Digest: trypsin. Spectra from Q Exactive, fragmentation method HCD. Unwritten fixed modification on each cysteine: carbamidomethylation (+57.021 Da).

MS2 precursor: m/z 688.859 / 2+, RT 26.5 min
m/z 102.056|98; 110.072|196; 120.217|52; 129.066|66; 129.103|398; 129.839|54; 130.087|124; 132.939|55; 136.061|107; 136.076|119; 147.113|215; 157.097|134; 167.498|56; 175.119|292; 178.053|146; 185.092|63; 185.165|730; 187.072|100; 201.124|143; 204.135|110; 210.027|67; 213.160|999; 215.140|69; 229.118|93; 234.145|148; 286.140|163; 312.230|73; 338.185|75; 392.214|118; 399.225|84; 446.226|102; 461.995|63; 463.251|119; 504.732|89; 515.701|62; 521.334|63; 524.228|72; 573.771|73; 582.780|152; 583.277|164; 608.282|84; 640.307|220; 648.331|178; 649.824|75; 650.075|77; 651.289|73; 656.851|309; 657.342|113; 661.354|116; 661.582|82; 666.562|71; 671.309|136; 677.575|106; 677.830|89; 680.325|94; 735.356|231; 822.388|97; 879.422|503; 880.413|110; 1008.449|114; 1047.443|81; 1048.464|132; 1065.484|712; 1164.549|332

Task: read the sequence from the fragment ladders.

The 2+ precursor ion, m/z 688.859, has neutral mass 1375.703 Da.

y-ion series, C-terminus onward, starting at 19.018 (water plus a proton):
y1 147.113: +128.095 = K
y2 234.145: +87.032 = S
y4 392.214: +158.069 = maybe A + S, or G + T; order not shown
y5 463.251: +71.037 = A
y7 648.331: +185.080 = maybe A + N, or G + Q; order not shown
y8 735.356: +87.025 = S
y9 822.388: +87.032 = S
y10 879.422: +57.034 = G
y11 1008.449: +129.027 = E
y12 1065.484: +57.035 = G
y13 1164.549: +99.065 = V
From the last y ion to the whole peptide (MH+): 212.16 = maybe L/I + V; order not shown

b ions in order from the N-terminus, measured from a proton (1.007):
b2 213.160: +212.153 = maybe L/I + V; order not shown
b3 312.230: +99.070 = V

Together the steps give [gap 212.153]VGEGSS[gap 185.080]A[gap 158.069]SK, with each open stretch written as its mass.

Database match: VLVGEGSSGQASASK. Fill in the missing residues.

- VL: calculated 212.152, observed 212.153
- GQ: calculated 185.080, observed 185.080
- SA: calculated 158.069, observed 158.069
Peptide mass: 1375.694 Da (calculated).

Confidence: 99%
Assignments:
213.160 b2
185.165 a2
1065.484 y12
879.422 y10
129.103 y1-H2O
1164.549 y13
735.356 y8
147.113 y1
648.331 y7
583.277 y13²⁺ iso1
286.140 int. VGE
582.780 y13²⁺
234.145 y2
157.097 int. VG
1048.464 y12-NH3
130.087 y1-NH3
463.251 y5
392.214 y4
1008.449 y11
446.226 y5-NH3
187.072 int. GE
102.056 imm. E
822.388 y9
504.732 y11²⁺
399.225 int. LVGE
312.230 b3
573.771 y13-H2O²⁺